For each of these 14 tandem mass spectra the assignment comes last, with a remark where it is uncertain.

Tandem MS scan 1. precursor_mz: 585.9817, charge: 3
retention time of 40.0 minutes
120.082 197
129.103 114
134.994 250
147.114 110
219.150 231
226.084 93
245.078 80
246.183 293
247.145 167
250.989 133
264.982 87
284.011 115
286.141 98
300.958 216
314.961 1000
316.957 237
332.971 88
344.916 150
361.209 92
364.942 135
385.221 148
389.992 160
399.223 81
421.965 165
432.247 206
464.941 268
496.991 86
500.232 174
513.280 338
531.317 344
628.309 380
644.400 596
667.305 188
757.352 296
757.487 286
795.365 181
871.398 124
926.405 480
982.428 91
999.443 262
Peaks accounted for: y1 (147.114) | y2 (246.183) | y3 (361.209) | y4 (432.247) | y5 (531.317) | y6 (644.400) | y7 (757.487) | b3 (385.221) | b4 (513.280) | b5 (628.309) | b6 (757.352) | b7 (871.398) | b8++ (500.232) | y1-H2O (129.103) | b8-NH3 (982.428) | int. DE (245.078) | int. VAD (286.141)
Leading candidate: RDIQDENQLLVADVK
Certainty: 0.99
Other possibilities: none in contention
Error: +4.0 ppm
Share of listed intensity explained: 43%
From protein: Syntaxin-11 (STX11, O75558)
Species: Homo sapiens

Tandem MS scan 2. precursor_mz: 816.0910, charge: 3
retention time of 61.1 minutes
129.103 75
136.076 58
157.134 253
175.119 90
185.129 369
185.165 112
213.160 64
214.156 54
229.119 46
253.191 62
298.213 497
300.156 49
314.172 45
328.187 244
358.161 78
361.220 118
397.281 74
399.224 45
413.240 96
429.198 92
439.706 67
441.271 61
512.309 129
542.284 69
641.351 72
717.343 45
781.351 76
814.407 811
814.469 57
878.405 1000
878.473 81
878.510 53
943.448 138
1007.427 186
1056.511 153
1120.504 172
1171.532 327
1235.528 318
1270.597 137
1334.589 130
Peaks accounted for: y1 (175.119) | y3 (361.220) | y7 (781.351) | y8 (878.405) | y8++ (439.706) | y8-CH4SO (814.407) | y9-CH4SO (943.448) | b7-H2O++ (399.224) | int. AIL (298.213) | int. LVD (328.187) | int. DLE (358.161) | int. AILV (397.281) | int. ILVD (441.271) | Imm-Y (136.076)
Leading candidate: GNKYVPRAILVDLEPGTM(+15.99)DSVR
Certainty: 0.60
Other possibilities: another sequence or form (prob. 0.40)

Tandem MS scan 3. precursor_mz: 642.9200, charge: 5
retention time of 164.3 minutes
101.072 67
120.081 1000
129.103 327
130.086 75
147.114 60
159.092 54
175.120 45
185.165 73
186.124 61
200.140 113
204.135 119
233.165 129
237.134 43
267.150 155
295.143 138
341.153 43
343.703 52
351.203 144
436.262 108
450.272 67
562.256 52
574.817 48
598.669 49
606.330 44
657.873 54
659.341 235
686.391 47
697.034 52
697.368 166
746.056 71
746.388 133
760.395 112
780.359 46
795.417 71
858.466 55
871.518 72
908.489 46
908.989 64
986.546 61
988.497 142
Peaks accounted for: y1 (147.114) | y2 (204.135) | y3 (351.203) | y4 (450.272) | y6 (686.391) | y6++ (343.703) | y8 (871.518) | y8++ (436.262) | y9 (986.546) | y16++ (908.489) | y17++ (988.497) | y17+++ (659.341) | y18+++ (697.034) | y19+++ (746.056) | y1-H2O (129.103) | y1-NH3 (130.086) | y2-H2O (186.124) | a2 (101.072) | int. AK (200.140) | int. HV (237.134) | int. FF-CO (267.150) | int. FF (295.143) | Imm-F (120.081) | Imm-W (159.092) | y19+++ iso1 (746.388) | y16++ iso1 (908.989)
Leading candidate: AGPNTN(+0.98)GSQFFIC(+57.02)TAKTEWLDGKHVVFGK
Certainty: 0.60
Other possibilities: AGPN(+0.98)TNGSQFFIC(+57.02)TAKTEWLDGKHVVFGK (prob. 0.15); AGPNTNGSQ(+0.98)FFIC(+57.02)TAKTEWLDGKHVVFGK (prob. 0.10); another sequence or form (prob. 0.15)
Positional isomers that this scan does not fully resolve.
From protein: Peptidyl-prolyl cis-trans isomerase A (PPIA, P62937)
Species: Homo sapiens

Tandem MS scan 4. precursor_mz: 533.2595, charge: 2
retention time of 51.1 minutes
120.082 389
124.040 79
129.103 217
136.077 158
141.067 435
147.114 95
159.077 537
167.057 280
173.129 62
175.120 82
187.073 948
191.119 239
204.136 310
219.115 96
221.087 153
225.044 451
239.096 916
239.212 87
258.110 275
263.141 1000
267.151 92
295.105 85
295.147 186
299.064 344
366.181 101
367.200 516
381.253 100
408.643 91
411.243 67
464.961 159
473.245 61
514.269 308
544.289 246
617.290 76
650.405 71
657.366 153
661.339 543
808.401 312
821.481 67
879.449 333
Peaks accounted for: y1 (147.114) | y2 (204.136) | y3 (367.200) | y4 (514.269) | y5 (661.339) | y6 (808.401) | y7 (879.449) | b2 (187.073) | b3 (258.110) | y1-H2O (129.103) | a2 (159.077) | int. AF-CO (191.119) | int. AF (219.115) | int. FF-CO (267.151) | int. FF (295.147) | int. AFF (366.181) | Imm-F (120.082) | Imm-Y (136.077)
Leading candidate: GEAFFFYGK
Certainty: 0.99
Other possibilities: none in contention
Error: +7.2 ppm
Share of listed intensity explained: 53%
From protein: Nuclear autoantigenic sperm protein (NASP, P49321)
Species: Homo sapiens

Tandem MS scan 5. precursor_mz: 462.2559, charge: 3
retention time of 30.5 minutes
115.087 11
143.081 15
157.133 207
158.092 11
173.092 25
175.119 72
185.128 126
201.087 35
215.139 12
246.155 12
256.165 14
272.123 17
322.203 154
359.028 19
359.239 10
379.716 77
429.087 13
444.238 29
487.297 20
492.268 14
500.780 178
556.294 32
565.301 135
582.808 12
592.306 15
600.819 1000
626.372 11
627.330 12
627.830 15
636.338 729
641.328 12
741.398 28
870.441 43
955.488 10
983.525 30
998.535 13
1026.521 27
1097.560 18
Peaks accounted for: y4 (487.297) | y5++ (322.203) | y6++ (379.716) | y7++ (444.238) | y8++ (500.780) | y9++ (565.301) | y10++ (600.819) | y11++ (636.338) | b2 (185.128) | b3 (256.165) | b6 (627.330) | y5-NH3 (626.372) | y6-NH3 (741.398) | y7-NH3 (870.441) | y8-NH3 (983.525) | y8-NH3++ (492.268) | y9-H2O++ (556.294) | y10-NH3++ (592.306) | y11-NH3++ (627.830) | b10-H2O++ (582.808) | a2 (157.133) | int. AA-CO (115.087) | int. AA (143.081) | int. AE-CO (173.092) | int. AE (201.087) | int. AAE (272.123)
Leading candidate: LAAELEDRRQLA
Certainty: 0.98
Other possibilities: none in contention
Error: -0.8 ppm
Share of listed intensity explained: 93%
From protein: Regulation of nuclear pre-mRNA domain-containing protein 1B (RPRD1B, Q9NQG5)
Species: Homo sapiens

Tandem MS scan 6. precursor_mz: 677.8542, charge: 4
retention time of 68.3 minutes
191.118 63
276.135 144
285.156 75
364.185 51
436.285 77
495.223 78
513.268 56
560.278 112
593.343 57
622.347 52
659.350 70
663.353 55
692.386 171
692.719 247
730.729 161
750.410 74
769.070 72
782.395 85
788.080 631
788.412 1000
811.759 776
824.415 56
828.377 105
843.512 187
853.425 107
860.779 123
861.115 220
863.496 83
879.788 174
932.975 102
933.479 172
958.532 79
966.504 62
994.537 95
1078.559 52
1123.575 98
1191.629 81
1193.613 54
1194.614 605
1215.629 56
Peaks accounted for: y6++ (364.185) | y7 (824.415) | y19+++ (692.386) | y20+++ (730.729) | y21+++ (769.070) | y22+++ (788.080) | y23+++ (811.759) | y24+++ (860.779) | y25+++ (879.788) | b3 (276.135) | b23-NH3++ (1193.613) | int. QGV (285.156) | y19+++ iso1 (692.719) | y22+++ iso1 (788.412) | y24+++ iso1 (861.115)
Leading candidate: AGFAGDDAPRAVFPSIVGRPRHQGVM
Certainty: 0.90
Other possibilities: none in contention
Error: +4.1 ppm
Share of listed intensity explained: 60%

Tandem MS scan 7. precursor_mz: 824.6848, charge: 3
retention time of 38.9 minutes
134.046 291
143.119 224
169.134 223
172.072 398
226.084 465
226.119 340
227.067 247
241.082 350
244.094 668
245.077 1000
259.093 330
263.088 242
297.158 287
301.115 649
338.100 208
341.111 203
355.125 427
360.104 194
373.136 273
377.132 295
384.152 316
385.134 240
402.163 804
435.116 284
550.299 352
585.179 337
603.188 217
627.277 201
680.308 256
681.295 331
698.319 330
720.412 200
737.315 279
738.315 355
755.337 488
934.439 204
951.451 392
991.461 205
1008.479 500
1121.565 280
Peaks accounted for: y1 (134.046) | y2 (263.088) | y3 (377.132) | b2 (172.072) | b3 (301.115) | b4 (402.163) | b6 (627.277) | b7 (698.319) | b8 (755.337) | b10 (951.451) | b11 (1008.479) | b12 (1121.565) | y2-H2O (245.077) | y3-NH3 (360.104) | b4-H2O (384.152) | b4-NH3 (385.134) | b7-H2O (680.308) | b8-NH3 (738.315) | b10-NH3 (934.439) | b11-NH3 (991.461) | int. EN-H2O (226.084) | int. PQ (226.119) | int. EE-H2O (241.082) | int. EN (244.094) | int. EE (259.093) | int. PQA (297.158) | int. EEN-H2O (355.125) | int. EEN (373.136) | int. PQAGPV (550.299)
Leading candidate: NGETPQAGPVGIEEDNDIEENED selected as M+1
Certainty: 0.80
Other possibilities: NGETPQAGPVGIEEDN(+0.98)DIEENED (prob. 0.05)
The extra dalton could be deamidation or an isotope peak.
From protein: Vacuolar protein sorting-associated protein VTA1 homolog (VTA1, Q9NP79)
Species: Homo sapiens

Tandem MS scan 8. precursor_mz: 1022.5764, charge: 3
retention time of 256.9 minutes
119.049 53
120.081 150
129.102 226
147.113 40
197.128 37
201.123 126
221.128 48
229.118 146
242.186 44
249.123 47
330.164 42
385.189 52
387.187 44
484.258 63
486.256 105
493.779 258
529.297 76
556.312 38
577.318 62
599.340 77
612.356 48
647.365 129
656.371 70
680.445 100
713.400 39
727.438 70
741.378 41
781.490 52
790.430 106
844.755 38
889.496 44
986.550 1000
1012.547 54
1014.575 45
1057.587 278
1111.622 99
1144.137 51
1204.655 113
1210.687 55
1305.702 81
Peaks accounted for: y1 (147.113) | y5 (577.318) | y7 (790.430) | y8 (889.496) | y9 (986.550) | y9++ (493.779) | y10 (1057.587) | y10++ (529.297) | y11 (1204.655) | y12 (1305.702) | y22++ (1144.137) | y1-H2O (129.102) | b2-H2O (221.128) | int. PV (197.128) | int. VT (201.123) | int. VE (229.118) | int. LK (242.186) | int. TF (249.123) | int. VET (330.164) | int. PGMV (385.189) | int. VETG (387.187) | int. PGMVV (484.258) | Imm-F (120.081)
Leading candidate: (+42.01)-VPVGRVETGVLKPGMVVTFAPVNVTTEVK
Certainty: 0.90
Other possibilities: none in contention
Error: +2.6 ppm
Share of listed intensity explained: 74%

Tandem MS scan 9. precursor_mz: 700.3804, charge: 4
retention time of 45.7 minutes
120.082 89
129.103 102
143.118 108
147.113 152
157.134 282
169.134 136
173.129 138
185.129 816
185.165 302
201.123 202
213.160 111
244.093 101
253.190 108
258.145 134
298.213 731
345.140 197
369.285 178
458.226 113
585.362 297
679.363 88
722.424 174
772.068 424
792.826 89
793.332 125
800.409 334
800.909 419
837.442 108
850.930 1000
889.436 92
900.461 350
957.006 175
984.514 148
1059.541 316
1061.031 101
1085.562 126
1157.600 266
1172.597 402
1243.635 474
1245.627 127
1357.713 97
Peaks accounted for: y1 (147.113) | y5 (585.362) | y6 (722.424) | y7 (837.442) | y8 (984.514) | y9 (1085.562) | y10 (1172.597) | y11 (1243.635) | y15++ (800.409) | y16++ (850.930) | y17++ (900.461) | y18++ (957.006) | y1-H2O (129.103) | int. GGE (244.093) | int. VTG (258.145) | int. LAL (298.213) | int. TGGE (345.140) | Imm-F (120.082) | y15++ iso1 (800.909)
Leading candidate: (+42.01)-FAGVERLALVTGGEIASTFDHPELVK
Certainty: 0.90
Other possibilities: none in contention
Error: +9.8 ppm
Share of listed intensity explained: 57%
From protein: T-complex protein 1 subunit beta (CCT2, P78371)
Species: Homo sapiens

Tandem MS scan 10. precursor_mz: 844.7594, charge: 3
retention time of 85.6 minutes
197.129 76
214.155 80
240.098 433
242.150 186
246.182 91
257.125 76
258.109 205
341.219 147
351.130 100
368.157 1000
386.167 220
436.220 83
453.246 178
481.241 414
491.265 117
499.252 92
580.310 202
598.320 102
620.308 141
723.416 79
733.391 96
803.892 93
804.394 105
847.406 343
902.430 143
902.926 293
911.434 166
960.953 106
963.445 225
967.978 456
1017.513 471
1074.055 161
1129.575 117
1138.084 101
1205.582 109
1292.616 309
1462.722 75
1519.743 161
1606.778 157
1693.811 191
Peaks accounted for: y4 (491.265) | y10 (1205.582) | y11 (1292.616) | y13 (1462.722) | y14 (1519.743) | y15 (1606.778) | y15++ (803.892) | y16 (1693.811) | y16++ (847.406) | y17++ (911.434) | y18++ (967.978) | y19++ (1017.513) | y20++ (1074.055) | y21++ (1138.084) | b2 (258.109) | b3 (386.167) | b4 (499.252) | b5 (598.320) | y17-H2O++ (902.430) | y17-NH3++ (902.926) | y21-NH3++ (1129.575) | b2-H2O (240.098) | b3-H2O (368.157) | b4-H2O (481.241) | b5-H2O (580.310) | int. QI-CO (214.155) | int. QI (242.150) | int. QQ (257.125) | int. QIV (341.219) | y15++ iso1 (804.394)
Leading candidate: EQQIVIQSSGGLSKDDIENMVKN
Certainty: 0.98
Other possibilities: none in contention
Error: +1.0 ppm
Share of listed intensity explained: 85%
From protein: Stress-70 protein, mitochondrial (HSPA9, P38646)
Species: Homo sapiens

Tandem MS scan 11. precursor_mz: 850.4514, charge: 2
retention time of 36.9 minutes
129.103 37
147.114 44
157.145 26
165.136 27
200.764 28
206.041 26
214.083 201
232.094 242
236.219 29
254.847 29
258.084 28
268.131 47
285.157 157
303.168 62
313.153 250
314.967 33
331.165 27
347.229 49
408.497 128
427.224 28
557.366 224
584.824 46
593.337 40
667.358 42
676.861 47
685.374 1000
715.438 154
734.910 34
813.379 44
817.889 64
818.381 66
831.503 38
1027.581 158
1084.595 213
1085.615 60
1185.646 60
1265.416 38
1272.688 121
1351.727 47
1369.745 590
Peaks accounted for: y1 (147.114) | y3 (347.229) | y5 (557.366) | y7 (715.438) | y10 (1027.581) | y11 (1084.595) | y12 (1185.646) | y12++ (593.337) | y13 (1272.688) | y14 (1369.745) | y14++ (685.374) | y15++ (734.910) | b3 (232.094) | b4 (331.165) | y1-H2O (129.103) | y12-NH3++ (584.824) | y14-H2O (1351.727) | y14-NH3++ (676.861) | b3-H2O (214.083) | b4-H2O (313.153) | a4 (303.168)
Leading candidate: SGSVPSTGPSQGTPISLK
Certainty: 0.99
Other possibilities: none in contention
Error: +5.5 ppm
Share of listed intensity explained: 80%
From protein: Chromatin assembly factor 1 subunit A (CHAF1A, Q13111)
Species: Homo sapiens

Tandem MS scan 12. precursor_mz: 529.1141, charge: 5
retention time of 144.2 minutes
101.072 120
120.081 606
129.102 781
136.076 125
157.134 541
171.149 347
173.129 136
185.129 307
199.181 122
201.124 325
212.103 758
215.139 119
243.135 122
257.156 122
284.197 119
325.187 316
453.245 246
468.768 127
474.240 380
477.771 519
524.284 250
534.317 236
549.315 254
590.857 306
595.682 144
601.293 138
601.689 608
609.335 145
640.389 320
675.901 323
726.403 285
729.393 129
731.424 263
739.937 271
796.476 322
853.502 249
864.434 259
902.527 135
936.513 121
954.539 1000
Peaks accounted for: y5 (601.293) | y6 (729.393) | y8 (954.539) | y8++ (477.771) | y9++ (534.317) | y10++ (590.857) | y11++ (640.389) | y12++ (675.901) | y13++ (739.937) | y14++ (796.476) | y15++ (853.502) | y16+++ (601.689) | b2 (201.124) | b8 (726.403) | y1-H2O (129.102) | y8-H2O (936.513) | y8-H2O++ (468.768) | y13-NH3++ (731.424) | b7-H2O (609.335) | a2 (173.129) | int. IA-CO (157.134) | int. IA (185.129) | int. PN (212.103) | int. TI (215.139) | int. AVL (284.197) | int. LPN (325.187) | int. PNIQ (453.245) | int. PNIQA (524.284) | Imm-Q (101.072)
Leading candidate: VTIAQGGVLPNIQAVLLPKKTESHK
Certainty: 0.99
Other possibilities: none in contention
Error: +0.5 ppm
Share of listed intensity explained: 78%

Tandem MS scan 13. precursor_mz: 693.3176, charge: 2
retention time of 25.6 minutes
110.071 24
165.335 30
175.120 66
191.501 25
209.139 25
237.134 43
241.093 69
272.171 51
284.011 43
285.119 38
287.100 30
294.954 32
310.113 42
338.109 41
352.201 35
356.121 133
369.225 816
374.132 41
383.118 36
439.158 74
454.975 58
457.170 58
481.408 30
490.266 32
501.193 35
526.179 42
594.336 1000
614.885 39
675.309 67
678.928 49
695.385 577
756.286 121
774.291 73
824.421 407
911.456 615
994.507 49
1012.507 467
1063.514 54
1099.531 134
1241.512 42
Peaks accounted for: y1 (175.120) | y2 (272.171) | y3 (369.225) | y5 (594.336) | y6 (695.385) | y7 (824.421) | y8 (911.456) | y9 (1012.507) | y10 (1099.531) | b4 (287.100) | b5 (374.132) | y3-NH3 (352.201) | y9-H2O (994.507) | b5-H2O (356.121) | b6-H2O (457.170) | b9-H2O (774.291)
Leading candidate: GDGGSTSETPQPPR
Certainty: 0.99
Other possibilities: none in contention
Error: -0.9 ppm
Share of listed intensity explained: 81%
From protein: Mortality factor 4-like protein 1 (MORF4L1, Q9UBU8)
Species: Homo sapiens

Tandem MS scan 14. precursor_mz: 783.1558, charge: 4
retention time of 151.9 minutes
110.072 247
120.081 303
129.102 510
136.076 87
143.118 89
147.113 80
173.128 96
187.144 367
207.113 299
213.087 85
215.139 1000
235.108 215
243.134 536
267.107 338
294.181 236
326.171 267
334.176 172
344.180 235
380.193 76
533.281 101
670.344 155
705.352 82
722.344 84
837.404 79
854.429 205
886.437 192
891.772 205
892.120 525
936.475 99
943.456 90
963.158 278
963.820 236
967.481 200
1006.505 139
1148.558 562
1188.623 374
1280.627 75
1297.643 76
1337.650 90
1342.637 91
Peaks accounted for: y1 (147.113) | y2 (294.181) | y6 (722.344) | y8 (936.475) | y10 (1148.558) | y12 (1342.637) | y22++ (1280.627) | y23+++ (891.772) | y25+++ (963.158) | b2 (243.134) | b3 (344.180) | y1-H2O (129.102) | b3-H2O (326.171) | a2 (215.139) | int. PD (213.087) | Imm-H (110.072) | Imm-F (120.081) | Imm-Y (136.076)
Leading candidate: IETIINTFHQYSVKLGHPDTLNQGEFK
Certainty: 0.90
Other possibilities: none in contention
Error: +0.3 ppm
Share of listed intensity explained: 54%
From protein: Protein S100-A9 (S100A9, P06702)
Species: Homo sapiens

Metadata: The material is from Homo sapiens. Fragmentation technique: HCD.